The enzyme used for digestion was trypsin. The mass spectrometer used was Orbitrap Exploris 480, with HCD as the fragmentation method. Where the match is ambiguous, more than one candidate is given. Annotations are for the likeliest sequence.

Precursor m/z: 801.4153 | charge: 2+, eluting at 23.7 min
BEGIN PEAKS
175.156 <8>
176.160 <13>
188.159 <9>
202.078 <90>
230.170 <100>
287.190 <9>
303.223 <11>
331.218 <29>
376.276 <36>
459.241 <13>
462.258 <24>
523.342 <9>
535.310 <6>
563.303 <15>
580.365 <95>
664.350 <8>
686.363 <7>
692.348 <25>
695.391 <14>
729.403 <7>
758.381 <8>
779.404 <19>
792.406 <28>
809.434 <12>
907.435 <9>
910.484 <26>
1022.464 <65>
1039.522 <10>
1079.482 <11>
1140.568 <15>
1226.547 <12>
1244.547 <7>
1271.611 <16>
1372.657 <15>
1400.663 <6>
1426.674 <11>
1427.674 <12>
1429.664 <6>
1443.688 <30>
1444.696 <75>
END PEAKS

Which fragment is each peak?
230.170 -> tag ion, 580.365 -> y(3), 1022.464 -> b(7), 376.276 -> y(1), 331.218 -> b(1), 792.406 -> p-H2O^2, 910.484 -> y(6), 692.348 -> b(4), 462.258 -> b(2), 1271.611 -> y(9), 563.303 -> b(3), 1140.568 -> y(8), 695.391 -> y(4), 809.434 -> y(5), 1226.547 -> b(9), 303.223 -> a(1), 1079.482 -> b(8), 1039.522 -> y(7), 523.342 -> y(2), 907.435 -> b(6), 664.350 -> a(4), 535.310 -> a(3)

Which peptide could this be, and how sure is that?
- [TMT6plex]-TMTETNDGFK[TMT6plex] (confident, 99%)

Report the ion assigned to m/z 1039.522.
m/z 1039.522 represents y(7), namely the last 7 residues (ETNDGFK), charge 1+.

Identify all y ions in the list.
y1, y2, y3, y4, y5, y6, y7, y8 and y9.

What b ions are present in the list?
b1, b2, b3, b4, b6, b7, b8 and b9.